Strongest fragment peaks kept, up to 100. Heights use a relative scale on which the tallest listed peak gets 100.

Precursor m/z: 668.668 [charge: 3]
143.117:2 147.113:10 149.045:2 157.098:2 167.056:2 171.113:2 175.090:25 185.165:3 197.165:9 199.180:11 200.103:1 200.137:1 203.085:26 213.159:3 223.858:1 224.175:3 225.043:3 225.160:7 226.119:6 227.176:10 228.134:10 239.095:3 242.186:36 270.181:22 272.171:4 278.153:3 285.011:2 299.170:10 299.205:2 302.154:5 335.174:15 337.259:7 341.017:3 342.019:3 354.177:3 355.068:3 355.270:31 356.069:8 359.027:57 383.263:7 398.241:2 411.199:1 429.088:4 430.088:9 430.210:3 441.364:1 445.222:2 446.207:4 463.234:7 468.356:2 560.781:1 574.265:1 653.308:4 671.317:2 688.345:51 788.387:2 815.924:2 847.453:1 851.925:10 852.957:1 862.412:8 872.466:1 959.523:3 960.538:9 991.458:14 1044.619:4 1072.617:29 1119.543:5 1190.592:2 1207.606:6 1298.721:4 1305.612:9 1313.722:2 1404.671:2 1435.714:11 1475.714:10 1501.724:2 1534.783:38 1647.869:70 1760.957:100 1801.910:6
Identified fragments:
* 175.090 = a2
* 203.085 = b2
* 228.134 = y4-NH3^2
* 272.171 = y2
* 302.154 = b3
* 430.210 = b5
* 653.308 = y12^2
* 851.925 = y17^2
* 862.412 = y8
* 991.458 = y9
* 1119.543 = y10
* 1190.592 = y11
* 1305.612 = y12
* 1404.671 = y13
* 1475.714 = y14
* 1801.910 = y18
Putative peptide: MAVGAVAVDAKEGDMSSLPR
Estimated confidence: confident
Other possibilities: -
Formula: C83H142N24O29S2
Theoretical neutral mass: 2002.9816 Da
Share of listed intensity explained: 18%
Bond coverage: 11 of 19
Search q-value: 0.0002
Protein's organism: Nitrososphaera viennensis
Observed mass: 2002.982 Da

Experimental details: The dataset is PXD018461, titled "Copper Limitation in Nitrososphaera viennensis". Sample source (organism): Nitrososphaera viennensis EN76. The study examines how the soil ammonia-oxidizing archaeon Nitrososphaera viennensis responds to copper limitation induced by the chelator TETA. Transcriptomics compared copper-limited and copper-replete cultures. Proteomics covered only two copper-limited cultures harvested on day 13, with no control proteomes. Conditions of this sample: strain: EN76; material: cells; treatment: copper limitation (TETA chelator); time: 13 days; extract: TRIzol protein extract. Proteolytic enzyme: trypsin. The spectra were recorded on Q Exactive Plus. Where isotope peaks gave a fragment's charge, it was converted to its singly charged m/z.